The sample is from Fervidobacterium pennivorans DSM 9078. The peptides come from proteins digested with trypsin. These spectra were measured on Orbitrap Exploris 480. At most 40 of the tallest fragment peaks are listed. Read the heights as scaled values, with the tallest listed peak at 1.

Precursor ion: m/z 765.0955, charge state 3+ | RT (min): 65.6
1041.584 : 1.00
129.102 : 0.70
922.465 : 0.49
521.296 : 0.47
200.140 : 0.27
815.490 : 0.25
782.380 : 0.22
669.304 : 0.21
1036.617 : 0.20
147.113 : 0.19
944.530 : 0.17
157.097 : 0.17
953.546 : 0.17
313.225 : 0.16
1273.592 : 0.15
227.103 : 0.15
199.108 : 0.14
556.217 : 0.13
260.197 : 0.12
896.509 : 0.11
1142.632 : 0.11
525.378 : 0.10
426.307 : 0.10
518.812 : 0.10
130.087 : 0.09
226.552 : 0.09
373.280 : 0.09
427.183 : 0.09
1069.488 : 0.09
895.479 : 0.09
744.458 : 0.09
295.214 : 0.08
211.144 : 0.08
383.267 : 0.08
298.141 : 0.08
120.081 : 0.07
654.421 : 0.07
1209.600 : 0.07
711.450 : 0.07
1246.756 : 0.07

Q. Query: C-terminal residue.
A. Residue: lysine (K).

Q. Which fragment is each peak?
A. 147.11 y1 +K, 260.20 y2 +I, 373.28 y3 +L, 744.46 y6 +EEI, 815.49 y7 +A, 944.53 y8 +E, 1041.58 y9 +P, 521.30 y9^2, 1142.63 y10 +T, 200.14 b2 +AK, 313.23 b3 +I, 426.31 b4 +I, 525.38 b5 +V, 654.42 b6 +E, 953.55 b10, 129.10 y1-18, 130.09 y1-17, 295.21 b3-18, 199.11 PT internal, 227.10 PE internal, 298.14 PEA internal, 427.18 PEAE internal

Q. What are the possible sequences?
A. AKIIVEGANGPTTPEAEEILIK
Confidence: 0.99

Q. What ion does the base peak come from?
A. m/z 1041.584 corresponds to y9, i.e. the last 9 residues (PEAEEILIK), charge 1+.

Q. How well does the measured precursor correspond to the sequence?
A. With a calculated m/z of 765.0932, the error comes to +3.0 ppm.

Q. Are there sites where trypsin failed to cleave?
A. 1 found, after K2.

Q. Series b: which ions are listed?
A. b2, b3, b4, b5, b6 and b10.